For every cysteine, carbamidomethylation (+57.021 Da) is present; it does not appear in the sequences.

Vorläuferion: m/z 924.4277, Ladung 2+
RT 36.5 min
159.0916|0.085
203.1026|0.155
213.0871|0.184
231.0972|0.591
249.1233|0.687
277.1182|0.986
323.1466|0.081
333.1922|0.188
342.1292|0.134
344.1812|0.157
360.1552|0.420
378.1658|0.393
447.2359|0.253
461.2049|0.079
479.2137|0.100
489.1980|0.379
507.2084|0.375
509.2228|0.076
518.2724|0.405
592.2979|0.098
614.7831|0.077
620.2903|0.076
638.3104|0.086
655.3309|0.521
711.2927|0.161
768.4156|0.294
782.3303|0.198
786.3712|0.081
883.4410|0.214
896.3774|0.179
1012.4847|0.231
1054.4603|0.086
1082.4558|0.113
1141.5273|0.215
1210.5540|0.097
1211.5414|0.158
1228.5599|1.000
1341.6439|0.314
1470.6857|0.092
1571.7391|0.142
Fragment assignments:
y2 +WK 333.1922
y3 +N 447.2359
y4 +A 518.2724
y5 +H 655.3309
y6 +I 768.4156
y7 +D 883.4410
y8 +E 1012.4847
y9 +E 1141.5273
y10 +S 1228.5599
y10^2 614.7831
y11 +I 1341.6439
y12 +E 1470.6857
y13 +T 1571.7391
y13^2 786.3712
b2 +FE 277.1182
b3 +T 378.1658
b4 +E 507.2084
b5 +I 620.2903
y5-NH3 638.3104
y10-H2O 1210.5540
y10-NH3 1211.5414
b3-H2O 360.1552
b4-H2O 489.1980
a2 249.1233
a4 479.2137
a5 592.2979
int. ET-CO 203.1026
int. ET-H2O 213.0871
int. ET 231.0972
int. HAN 323.1466
int. TEI 344.1812
int. HANW 509.2228
imm. W 159.0916
Proposed peptide: FETEISEEDIHANWK (prob. 99%)
PTMs: none; Theoretical neutral mass: 1846.8374 Da; Error: +1.9 ppm; Intensity explained: 91%; Backbone bonds with an ion: 12 of 14; Residues whose order the peaks leave open: F1-E2, W14-K15

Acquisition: The sample is from Sus scrofa domesticus. The sample: material: decellularized heart extracellular matrix hydrogel. Enzyme: trypsin. These are HCD spectra acquired on Q Exactive HF.